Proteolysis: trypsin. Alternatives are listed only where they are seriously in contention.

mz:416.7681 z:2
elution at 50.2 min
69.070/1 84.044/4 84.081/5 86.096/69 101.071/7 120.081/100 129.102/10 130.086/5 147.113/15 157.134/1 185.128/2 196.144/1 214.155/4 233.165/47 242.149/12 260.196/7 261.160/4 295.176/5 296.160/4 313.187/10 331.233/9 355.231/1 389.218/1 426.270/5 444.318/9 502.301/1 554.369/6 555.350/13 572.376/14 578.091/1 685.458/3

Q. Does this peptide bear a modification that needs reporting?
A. No modifications to list.

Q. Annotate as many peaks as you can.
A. immonium F at 120.081 | immonium L/I at 86.096 | a2 at 233.165 | y1 at 147.113 | y5 at 572.376 | y5-NH3 at 555.350 | int IQ at 242.149 | int QLA at 313.187 | y1-H2O at 129.102 | y4 at 444.318 | y3 at 331.233 | immonium Q at 101.071 | y2 at 260.196 | immonium K-NH3 at 84.081 | y1-NH3 at 130.086 | int IQLA at 426.270 | immonium Q-NH3 at 84.044 | int IQ-CO at 214.155 | b2 at 261.160 | y6 at 685.458 | int LA at 185.128 | int IQL at 355.231 | b3 at 389.218 | b4 at 502.301 | int LA-CO at 157.134

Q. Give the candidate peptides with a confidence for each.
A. FIQLALK (99%)

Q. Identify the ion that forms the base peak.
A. The peak at m/z 120.081 comes from immonium F, that is, the immonium ion of phenylalanine.

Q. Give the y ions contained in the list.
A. y1, y2, y3, y4, y5 and y6.